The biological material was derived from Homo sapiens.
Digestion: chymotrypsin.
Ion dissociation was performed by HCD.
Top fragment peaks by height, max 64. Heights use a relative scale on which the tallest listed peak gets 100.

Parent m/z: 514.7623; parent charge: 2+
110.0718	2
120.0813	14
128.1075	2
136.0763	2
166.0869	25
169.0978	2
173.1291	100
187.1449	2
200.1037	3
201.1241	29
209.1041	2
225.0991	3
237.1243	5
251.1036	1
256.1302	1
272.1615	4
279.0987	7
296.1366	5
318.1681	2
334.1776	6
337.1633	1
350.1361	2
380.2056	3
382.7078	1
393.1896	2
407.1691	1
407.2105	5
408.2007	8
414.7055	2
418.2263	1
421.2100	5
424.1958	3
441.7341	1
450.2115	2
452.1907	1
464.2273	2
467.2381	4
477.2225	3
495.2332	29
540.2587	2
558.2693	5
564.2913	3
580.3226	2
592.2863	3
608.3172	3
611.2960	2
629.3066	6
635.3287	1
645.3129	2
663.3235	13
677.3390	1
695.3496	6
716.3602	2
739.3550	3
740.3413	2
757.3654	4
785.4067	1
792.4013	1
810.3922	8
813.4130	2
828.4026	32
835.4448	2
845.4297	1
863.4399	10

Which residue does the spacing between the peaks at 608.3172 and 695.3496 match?
Observed 87.0324, residue mass 87.0320, matched to serine (S).

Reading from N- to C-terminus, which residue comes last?
Residue: phenylalanine (F).

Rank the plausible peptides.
{"SIAQAHSPAF": "very strong"}

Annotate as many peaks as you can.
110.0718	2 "immonium H"
120.0813	14 "immonium F"
128.1075	2 "?"
136.0763	2 "?"
166.0869	25 "y1"
169.0978	2 "int. PA"
173.1291	100 "a2"
187.1449	2 "?"
200.1037	3 "int. AQ"
201.1241	29 "b2"
209.1041	2 "int. AH"
225.0991	3 "int. HS"
237.1243	5 "y2"
251.1036	1 "?"
256.1302	1 "int. SPA"
272.1615	4 "b3"
279.0987	7 "?"
296.1366	5 "int. AHS"
318.1681	2 "?"
334.1776	6 "y3"
337.1633	1 "int. QAH"
350.1361	2 "?"
380.2056	3 "?"
382.7078	1 "?"
393.1896	2 "int. AHSP"
407.1691	1 "?"
407.2105	5 "?"
408.2007	8 "int. AQAH"
414.7055	2 "y8++"
418.2263	1 "?"
421.2100	5 "y4"
424.1958	3 "int. QAHS"
441.7341	1 "?"
450.2115	2 "?"
452.1907	1 "?"
464.2273	2 "?"
467.2381	4 "?"
477.2225	3 "?"
495.2332	29 "?"
540.2587	2 "y5-H2O"
558.2693	5 "y5"
564.2913	3 "?"
580.3226	2 "a6"
592.2863	3 "?"
608.3172	3 "b6"
611.2960	2 "y6-H2O"
629.3066	6 "y6"
635.3287	1 "?"
645.3129	2 "?"
663.3235	13 "?"
677.3390	1 "b7-H2O"
695.3496	6 "b7"
716.3602	2 "?"
739.3550	3 "y7-H2O"
740.3413	2 "y7-NH3"
757.3654	4 "y7"
785.4067	1 "?"
792.4013	1 "b8"
810.3922	8 "y8-H2O"
813.4130	2 "?"
828.4026	32 "y8"
835.4448	2 "a9"
845.4297	1 "b9-H2O"
863.4399	10 "b9"

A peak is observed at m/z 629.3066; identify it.
The ion at m/z 629.3066 is y6, corresponding to the last 6 residues (AHSPAF), charge 1+.